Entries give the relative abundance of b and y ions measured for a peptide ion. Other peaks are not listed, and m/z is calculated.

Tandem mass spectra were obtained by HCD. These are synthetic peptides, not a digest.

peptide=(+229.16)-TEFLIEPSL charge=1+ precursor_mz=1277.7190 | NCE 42
• 219.134(3) = y_2
• 316.187(2) = y_3
• 331.218(23) = b_1
• 460.260(100) = b_2
• 607.329(76) = b_3
• 720.413(25) = b_4
• 833.497(3) = b_5

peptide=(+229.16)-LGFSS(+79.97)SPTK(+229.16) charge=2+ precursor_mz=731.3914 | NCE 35
• 343.254(66) = b_1
• 376.276(100) = y_1
• 400.276(40) = b_2
• 477.323(7) = y_2
• 547.344(37) = b_3
• 574.376(56) = y_3
• 634.376(19) = b_4
• 661.408(45) = y_4

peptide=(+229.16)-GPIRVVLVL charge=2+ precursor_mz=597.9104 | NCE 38
• 132.102(8) = y_1
• 231.170(21) = y_2
• 287.192(13) = b_1
• 327.218(33) = b_4++
• 376.753(13) = b_5++
• 426.287(37) = b_6++
• 482.829(100) = b_7++
• 497.328(11) = b_3
• 532.363(84) = b_8++
• 653.430(2) = b_4
• 851.566(8) = b_6
• 908.629(13) = y_8
• 964.651(18) = b_7
• 1063.719(5) = b_8

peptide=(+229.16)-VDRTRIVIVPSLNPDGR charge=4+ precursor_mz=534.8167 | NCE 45
• 175.119(18) = y_1
• 222.614(11) = y_4++
• 232.140(100) = y_2
• 286.510(12) = b_5+++
• 300.687(2) = b_3++
• 324.205(6) = b_6+++
• 329.239(3) = b_1
• 347.167(15) = y_3
• 357.228(11) = b_7+++
• 394.922(8) = b_8+++
• 427.945(4) = b_9+++
• 429.261(12) = b_5++
• 444.220(23) = y_4
• 444.266(6) = b_2
• 460.296(2) = b_10+++
• 485.803(6) = b_6++
• 535.338(23) = b_7++
• 558.263(10) = y_5
• 591.880(17) = b_8++
• 641.414(6) = b_9++
• 671.347(3) = y_6
• 689.940(2) = b_10++
• 733.456(2) = b_11++
• 758.379(3) = y_7
• 855.432(3) = y_8

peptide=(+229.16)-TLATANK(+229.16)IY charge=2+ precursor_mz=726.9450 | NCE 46
• 182.081(1) = y_1
• 331.218(100) = b_1
• 444.302(67) = b_2
• 515.339(58) = b_3
• 579.866(2) = b_7++
• 616.387(33) = b_4
• 652.423(7) = y_3
• 687.424(17) = b_5
• 766.466(6) = y_4
• 801.467(15) = b_6
• 837.503(4) = y_5
• 938.551(3) = y_6
• 1009.588(2) = y_7

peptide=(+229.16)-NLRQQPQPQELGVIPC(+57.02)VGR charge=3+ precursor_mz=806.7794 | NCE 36
• 175.119(30) = y_1
• 294.650(10) = y_5++
• 435.261(20) = b_5++
• 483.788(10) = b_6++
• 547.817(100) = b_7++
• 588.292(70) = y_5
• 660.373(40) = b_9++
• 662.856(10) = y_12++
• 701.376(30) = y_6
• 724.894(80) = b_10++
• 781.436(20) = b_11++
• 800.445(20) = y_7
• 809.947(70) = b_12++
• 857.466(90) = y_8
• 859.481(70) = b_13++
• 869.515(20) = b_5
• 916.023(40) = b_14++
• 970.550(50) = y_9
• 1094.627(50) = b_7
• 1099.593(40) = y_10
• 1227.651(10) = y_11
• 1324.704(70) = y_12

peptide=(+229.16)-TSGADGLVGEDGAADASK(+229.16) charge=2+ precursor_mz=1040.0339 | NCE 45
• 331.218(41) = b_1
• 376.276(36) = y_1
• 418.250(25) = b_2
• 463.308(28) = y_2
• 475.271(34) = b_3
• 534.345(54) = y_3
• 546.308(21) = b_4
• 649.372(11) = y_4
• 661.335(100) = b_5
• 718.357(84) = b_6
• 720.409(9) = y_5
• 791.446(4) = y_6
• 831.441(38) = b_7
• 848.468(15) = y_7
• 930.509(9) = b_8
• 963.494(4) = y_8
• 987.531(4) = b_9
• 1092.537(1) = y_9
• 1116.573(3) = b_10
• 1149.558(5) = y_10
• 1231.600(6) = b_11
• 1248.627(2) = y_11
• 1288.622(2) = b_12

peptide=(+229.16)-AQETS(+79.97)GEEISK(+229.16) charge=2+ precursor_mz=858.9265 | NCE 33
• 301.207(75) = b_1
• 376.276(60) = y_1
• 429.266(52) = b_2
• 463.308(87) = y_2
• 558.308(73) = b_3
• 576.392(53) = y_3
• 659.356(33) = b_4
• 705.434(39) = y_4
• 834.477(11) = y_5
• 891.498(100) = y_6
• 1012.419(8) = b_7
• 1141.461(9) = b_8
• 1254.545(8) = b_9

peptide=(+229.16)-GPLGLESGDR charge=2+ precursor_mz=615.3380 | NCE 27
• 175.119(100) = y_1
• 287.192(31) = b_1
• 434.199(66) = y_4
• 497.328(18) = b_3
• 554.350(10) = b_4
• 563.242(5) = y_5
• 667.434(22) = b_5
• 733.348(9) = y_7
• 796.477(80) = b_6
• 883.509(9) = b_7
• 940.530(7) = b_8
• 943.484(18) = y_9
• 1055.557(65) = b_9

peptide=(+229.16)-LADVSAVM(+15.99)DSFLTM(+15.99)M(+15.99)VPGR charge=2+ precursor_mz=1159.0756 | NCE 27
• 175.119(5) = y_1
• 329.193(52) = y_3
• 343.254(24) = b_1
• 414.291(21) = b_2
• 428.262(8) = y_4
• 529.318(100) = b_3
• 575.297(7) = y_5
• 628.387(39) = b_4
• 715.419(22) = b_5
• 722.332(7) = y_6
• 786.456(19) = b_6
• 823.380(7) = y_7
• 885.524(30) = b_7
• 936.464(7) = y_8
• 1032.560(12) = b_8
• 1147.587(36) = b_9
• 1170.565(37) = y_10
• 1285.592(6) = y_11
• 1381.687(6) = b_11
• 1494.771(7) = b_12